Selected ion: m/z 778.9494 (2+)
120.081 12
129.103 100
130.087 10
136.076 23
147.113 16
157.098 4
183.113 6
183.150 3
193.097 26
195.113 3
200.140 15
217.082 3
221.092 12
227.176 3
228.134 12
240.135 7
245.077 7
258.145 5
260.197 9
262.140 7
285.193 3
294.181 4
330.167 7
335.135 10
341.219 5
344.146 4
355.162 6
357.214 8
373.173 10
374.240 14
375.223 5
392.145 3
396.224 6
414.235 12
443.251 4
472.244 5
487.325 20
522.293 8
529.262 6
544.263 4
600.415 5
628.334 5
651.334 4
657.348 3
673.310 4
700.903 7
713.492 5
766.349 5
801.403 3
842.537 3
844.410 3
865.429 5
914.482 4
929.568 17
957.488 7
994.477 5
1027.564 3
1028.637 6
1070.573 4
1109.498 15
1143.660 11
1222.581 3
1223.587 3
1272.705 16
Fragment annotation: {"y(1)": 147.11, "y(2)": 260.20, "y(3)": 374.24, "y(4)": 487.33, "y(6)": 713.49, "y(7)": 842.54, "y(8)": 929.57, "y(9)": 1028.64, "y(10)": 1143.66, "y(11)": 1272.71, "y(12)++": 700.90, "b(2)": 157.10, "b(3)": 285.19, "b(4)": 414.24, "b(5)": 529.26, "b(6)": 628.33, "b(8)": 844.41, "b(9)": 957.49, "b(10)": 1070.57, "y(1)-NH3": 130.09, "y(3)-NH3": 357.21, "b(4)-H2O": 396.22, "a(2)": 129.10, "LN-CO internal": 200.14, "SE internal": 217.08, "LI internal": 227.18, "LN internal": 228.13, "KE-H2O internal": 240.14, "ED internal": 245.08, "KE internal": 258.15, "SEL internal": 330.17, "ILN internal": 341.22, "EDV internal": 344.15, "KED-H2O internal": 355.16, "KED internal": 373.17, "SELI internal": 443.25, "VKED internal": 472.24}
Proposed peptide: GVKEDVSELILNIK (confidence 99%)
Mods: none; Theoretical neutral mass: 1555.8821 Da; Bonds covered: 12 of 13; Order taken from the database: G1-V2

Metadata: A chain-elongating enrichment culture dominated by Clostridium kluyveri was grown in batch bioreactors with ethanol as the only substrate (or with added acetate or butyrate) to test whether the catabolic stoichiometry shifts, for example to direct ethanol-to-hexanoate conversion. Whole-cell shotgun proteomics compared biomass from the inoculum with samples taken at the start of later metabolic phases of the ethanol-only batch, each injected in technical replicate. The sample: organism: Clostridium kluyveri-dominated enrichment culture; material: cell pellet; medium: mineral medium. Digested with trypsin. Instrument: Q Exactive, HCD.